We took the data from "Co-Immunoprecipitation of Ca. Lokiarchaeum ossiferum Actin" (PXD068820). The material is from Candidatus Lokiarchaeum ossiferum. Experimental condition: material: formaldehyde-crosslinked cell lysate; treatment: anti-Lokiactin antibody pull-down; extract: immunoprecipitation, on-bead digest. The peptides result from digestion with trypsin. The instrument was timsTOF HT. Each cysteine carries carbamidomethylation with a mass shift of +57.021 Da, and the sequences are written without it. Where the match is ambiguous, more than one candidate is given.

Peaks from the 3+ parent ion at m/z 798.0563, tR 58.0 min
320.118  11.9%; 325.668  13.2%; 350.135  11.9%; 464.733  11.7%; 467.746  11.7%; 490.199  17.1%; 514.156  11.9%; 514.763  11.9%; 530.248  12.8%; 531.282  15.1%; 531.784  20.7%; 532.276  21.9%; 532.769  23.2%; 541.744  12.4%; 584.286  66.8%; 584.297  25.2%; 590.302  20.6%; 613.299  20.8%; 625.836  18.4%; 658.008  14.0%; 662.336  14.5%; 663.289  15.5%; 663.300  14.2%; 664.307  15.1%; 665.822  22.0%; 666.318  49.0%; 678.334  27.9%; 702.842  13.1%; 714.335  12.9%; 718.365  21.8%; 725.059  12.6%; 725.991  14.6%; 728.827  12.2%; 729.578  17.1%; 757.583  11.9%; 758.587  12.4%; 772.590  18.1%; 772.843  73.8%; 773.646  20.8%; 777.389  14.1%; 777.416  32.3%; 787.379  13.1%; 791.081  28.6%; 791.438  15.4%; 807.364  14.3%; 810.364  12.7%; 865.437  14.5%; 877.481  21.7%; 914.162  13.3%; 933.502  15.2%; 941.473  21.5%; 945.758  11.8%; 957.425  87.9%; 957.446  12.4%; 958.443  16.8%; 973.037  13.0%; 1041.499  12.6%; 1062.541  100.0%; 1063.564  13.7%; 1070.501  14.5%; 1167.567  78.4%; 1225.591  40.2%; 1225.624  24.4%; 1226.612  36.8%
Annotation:
m/z 350.14: int. GEY
m/z 584.29: y11^2
m/z 613.30: b10^2
m/z 663.29: y7
m/z 665.82: y12^2
m/z 678.33: b5
m/z 718.37: b12^2
m/z 777.42: b6
m/z 810.36: y8
m/z 865.44: b14^2
m/z 933.50: b8
m/z 957.43: y9
m/z 1062.54: b9
m/z 1070.50: y10
m/z 1167.57: y11
m/z 1225.59: b10
Assignment: RPYNFVVGEYPIFFESADGGK
Estimated probability: 0.90
Molecular formula: C113H158N26O32 | Calculated mass: 2391.1535 Da | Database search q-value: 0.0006 | Protein's organism: Candidatus Lokiarchaeum | Stretches of unproven order: R1-F5, V7-G8, E15-K21